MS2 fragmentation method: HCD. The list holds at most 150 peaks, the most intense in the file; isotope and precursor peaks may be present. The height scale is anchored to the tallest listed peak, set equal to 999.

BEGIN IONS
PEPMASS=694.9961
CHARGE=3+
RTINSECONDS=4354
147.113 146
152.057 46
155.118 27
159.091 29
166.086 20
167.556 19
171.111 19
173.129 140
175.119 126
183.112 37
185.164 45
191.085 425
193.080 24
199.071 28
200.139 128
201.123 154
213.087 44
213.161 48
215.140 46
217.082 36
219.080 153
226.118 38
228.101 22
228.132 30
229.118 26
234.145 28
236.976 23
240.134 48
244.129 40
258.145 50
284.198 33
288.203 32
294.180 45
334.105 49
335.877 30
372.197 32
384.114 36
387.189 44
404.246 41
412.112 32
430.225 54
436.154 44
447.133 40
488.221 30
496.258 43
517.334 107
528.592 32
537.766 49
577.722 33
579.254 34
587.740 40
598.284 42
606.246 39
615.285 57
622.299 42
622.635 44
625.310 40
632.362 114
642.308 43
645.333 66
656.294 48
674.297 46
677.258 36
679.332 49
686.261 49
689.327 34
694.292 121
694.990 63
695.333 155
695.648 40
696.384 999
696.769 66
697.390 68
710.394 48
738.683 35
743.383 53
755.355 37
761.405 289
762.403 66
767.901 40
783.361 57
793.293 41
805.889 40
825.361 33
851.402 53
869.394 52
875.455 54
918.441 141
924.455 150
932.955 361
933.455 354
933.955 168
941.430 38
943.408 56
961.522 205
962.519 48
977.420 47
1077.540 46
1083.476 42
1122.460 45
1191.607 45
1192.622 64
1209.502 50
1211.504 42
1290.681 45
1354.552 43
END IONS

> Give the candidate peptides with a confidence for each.
SMDSEDKVTESIEDIKEK (prob. 99%)

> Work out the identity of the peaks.
147.113: y1+
404.246: y3+
517.334: y4+
632.362: y5+
761.405: y6+
961.522: y8+
1191.607: y10+
1290.681: y11+
932.955: y16++
219.080: b2+
334.105: b3+
1122.460: b10+
1209.502: b11+
258.145: y2-H2O+
372.197: y6-H2O++
191.085: a2+
689.327: p-NH3+++
173.129: internal VT-CO
183.112: internal VT-H2O
199.071: internal SE-H2O
201.123: internal VT
217.082: internal SE
229.118: internal DI
244.129: internal DK
447.133: internal DSED
762.403: y6+ isotope
933.455: y16++ isotope
933.955: y16++ 2nd isotope
962.519: y8+ isotope

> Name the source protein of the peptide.
Zinc finger MYM-type protein 4 (ZMYM4, Q5VZL5), residues 1020 to 1037.

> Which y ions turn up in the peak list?
y1, y3, y4, y5, y6, y8, y10, y11 and y16.